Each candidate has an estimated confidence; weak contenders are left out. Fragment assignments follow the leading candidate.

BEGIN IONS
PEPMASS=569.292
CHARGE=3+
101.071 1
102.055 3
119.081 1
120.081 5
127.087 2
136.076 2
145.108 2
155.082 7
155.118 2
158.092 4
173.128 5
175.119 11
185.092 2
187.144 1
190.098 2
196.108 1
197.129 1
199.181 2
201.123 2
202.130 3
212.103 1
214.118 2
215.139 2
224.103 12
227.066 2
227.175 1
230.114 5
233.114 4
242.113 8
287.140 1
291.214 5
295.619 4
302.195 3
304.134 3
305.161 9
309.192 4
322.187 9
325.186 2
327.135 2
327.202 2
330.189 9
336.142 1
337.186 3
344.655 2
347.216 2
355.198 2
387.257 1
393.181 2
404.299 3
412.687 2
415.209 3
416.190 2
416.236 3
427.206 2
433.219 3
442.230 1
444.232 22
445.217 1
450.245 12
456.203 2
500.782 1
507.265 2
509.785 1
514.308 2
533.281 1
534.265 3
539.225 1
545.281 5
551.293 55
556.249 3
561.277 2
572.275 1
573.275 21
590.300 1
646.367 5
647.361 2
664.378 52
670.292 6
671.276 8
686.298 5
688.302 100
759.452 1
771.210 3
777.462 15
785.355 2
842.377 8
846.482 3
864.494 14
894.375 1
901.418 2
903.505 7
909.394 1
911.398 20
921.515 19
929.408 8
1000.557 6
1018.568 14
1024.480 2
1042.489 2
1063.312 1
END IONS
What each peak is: {"y1 +R": 175.119, "y2 +F": 322.187, "y3 +Q": 450.245, "y4 +T": 551.293, "y5 +L": 664.378, "y6 +L": 777.462, "y7 +S": 864.494, "y8 +G": 921.515, "y9 +P": 1018.568, "y9^2": 509.785, "b1 +(itraq4)-G": 202.130, "b2 +Q": 330.189, "b3 +N": 444.232, "b4 +E": 573.275, "b5 +D": 688.302, "b6 +P": 785.355, "b7 +G": 842.377, "b8 +S": 929.408, "b9 +L": 1042.489, "y1-17": 158.092, "y2-17": 305.161, "y3-17": 433.219, "y4-18": 533.281, "y4-17": 534.265, "y5-18": 646.367, "y6-18": 759.452, "y7-18": 846.482, "y8-18": 903.505, "y9-18": 1000.557, "y9-18^2": 500.782, "b3-17": 427.206, "b4-17": 556.249, "b5-18": 670.292, "b5-17": 671.276, "b8-18": 911.398, "b9-18": 1024.480, "a2": 302.195, "a3": 416.236, "a4": 545.281, "a8": 901.418, "internal-PG-28": 127.087, "internal-PG": 155.082, "internal-SL-28": 173.128, "internal-LT-28": 187.144, "internal-LT-18": 197.129, "internal-LL-28": 199.181, "internal-SL": 201.123, "internal-TQ-18": 212.103, "internal-LT": 215.139, "internal-PGS-18": 224.103, "internal-LL": 227.175, "internal-TQ": 230.114, "internal-PGS": 242.113, "internal-PGSL": 355.198, "Q immonium": 101.071, "E immonium": 102.055, "F immonium": 120.081, "tag ion": 145.108}
ID: (itraq4)-GQNEDPGSLLTQFR
P(correct): 0.99
Mods: an iTRAQ 4-plex tag on the N-terminus
Molecular formula: C70[13C]3H116N21[15N]O25
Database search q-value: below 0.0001
From protein: Amino acid transporter heavy chain SLC3A2 (Slc3a2, P10852)
Residues: 404-417
Measured neutral mass: 1704.854 Da
Order not fixed by the main ion series: none

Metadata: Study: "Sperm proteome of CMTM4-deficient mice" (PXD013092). This one is from Mus musculus. Experimental condition: material: sperm; itraq mix: Cmtm4 knockout and wild type. Protein cleavage by trypsin. The instrument was Q Exactive.